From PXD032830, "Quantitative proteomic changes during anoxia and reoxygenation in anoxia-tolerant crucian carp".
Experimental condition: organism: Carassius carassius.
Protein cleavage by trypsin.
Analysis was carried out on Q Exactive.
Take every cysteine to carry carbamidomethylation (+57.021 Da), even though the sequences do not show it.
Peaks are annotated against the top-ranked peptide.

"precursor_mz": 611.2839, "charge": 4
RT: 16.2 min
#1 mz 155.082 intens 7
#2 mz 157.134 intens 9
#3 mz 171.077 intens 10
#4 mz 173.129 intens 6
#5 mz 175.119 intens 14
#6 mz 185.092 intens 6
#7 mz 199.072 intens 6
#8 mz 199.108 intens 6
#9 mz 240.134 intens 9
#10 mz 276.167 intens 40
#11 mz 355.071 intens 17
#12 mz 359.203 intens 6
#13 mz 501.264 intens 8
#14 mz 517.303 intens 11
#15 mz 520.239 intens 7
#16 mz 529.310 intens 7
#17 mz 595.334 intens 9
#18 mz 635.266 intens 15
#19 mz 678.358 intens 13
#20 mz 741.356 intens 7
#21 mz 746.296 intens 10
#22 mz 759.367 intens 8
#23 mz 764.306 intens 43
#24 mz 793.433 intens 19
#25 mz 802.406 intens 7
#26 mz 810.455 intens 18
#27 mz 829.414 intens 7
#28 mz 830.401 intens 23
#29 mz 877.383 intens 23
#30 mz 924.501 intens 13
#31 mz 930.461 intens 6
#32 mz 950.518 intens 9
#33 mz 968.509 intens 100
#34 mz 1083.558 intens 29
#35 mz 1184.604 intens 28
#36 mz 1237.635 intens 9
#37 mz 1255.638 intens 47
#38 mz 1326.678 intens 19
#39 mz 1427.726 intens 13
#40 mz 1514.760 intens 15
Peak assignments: 175.119 y1 | 276.167 y2 | 501.264 b5 | 520.239 y4 | 635.266 y5 | 746.296 y6-H2O | 764.306 y6 | 877.383 y7
First choice: KTDGVKESSESTNTTIEDEDTR [good, 90%]
Modifications: none; Theoretical neutral mass: 2441.1041 Da; Error: +1.0 ppm; Intensity explained: 24%; Bonds covered: 7 of 21; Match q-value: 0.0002; Measured neutral mass: 2441.106 Da; Order taken from the database: K1-V5, K6-T15, E19-D20